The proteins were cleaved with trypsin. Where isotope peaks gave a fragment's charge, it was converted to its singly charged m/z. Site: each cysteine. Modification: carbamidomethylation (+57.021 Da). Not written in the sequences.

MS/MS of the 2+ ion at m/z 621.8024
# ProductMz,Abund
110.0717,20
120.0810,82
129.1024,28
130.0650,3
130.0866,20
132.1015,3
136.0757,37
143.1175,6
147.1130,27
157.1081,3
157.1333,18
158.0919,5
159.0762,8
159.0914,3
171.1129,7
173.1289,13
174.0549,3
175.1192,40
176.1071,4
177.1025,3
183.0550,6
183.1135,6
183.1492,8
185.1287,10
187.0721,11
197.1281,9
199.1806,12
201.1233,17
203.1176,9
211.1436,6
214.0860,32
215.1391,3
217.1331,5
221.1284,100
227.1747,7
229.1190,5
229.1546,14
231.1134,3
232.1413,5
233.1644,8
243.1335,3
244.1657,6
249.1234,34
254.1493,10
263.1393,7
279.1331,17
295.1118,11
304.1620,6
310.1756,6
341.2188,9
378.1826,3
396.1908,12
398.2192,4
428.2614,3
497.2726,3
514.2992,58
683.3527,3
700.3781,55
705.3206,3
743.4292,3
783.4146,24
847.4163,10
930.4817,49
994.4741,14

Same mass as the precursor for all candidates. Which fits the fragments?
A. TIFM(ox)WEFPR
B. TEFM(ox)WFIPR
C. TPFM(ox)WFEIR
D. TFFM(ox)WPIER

Answer: D (TFFM(ox)WPIER).

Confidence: firm, 99%
Interpreted peaks: immonium F 120.0810; y1-H2O 157.1081; y1-NH3 158.0919; immonium W 159.0914; y1 175.1192; internal PI-CO 183.1492; internal PI 211.1436; internal IE-CO 215.1391; a2 221.1284; b2-H2O 231.1134; internal IE 243.1335; b2 249.1234; internal FM(ox) 295.1118; y2 304.1620; b3-H2O 378.1826; b3 396.1908; y4-NH3 497.2726; y4 514.2992; y5-NH3 683.3527; y5 700.3781; y6-CH4SO 783.4146; y6 847.4163; y7-CH4SO 930.4817; y7 994.4741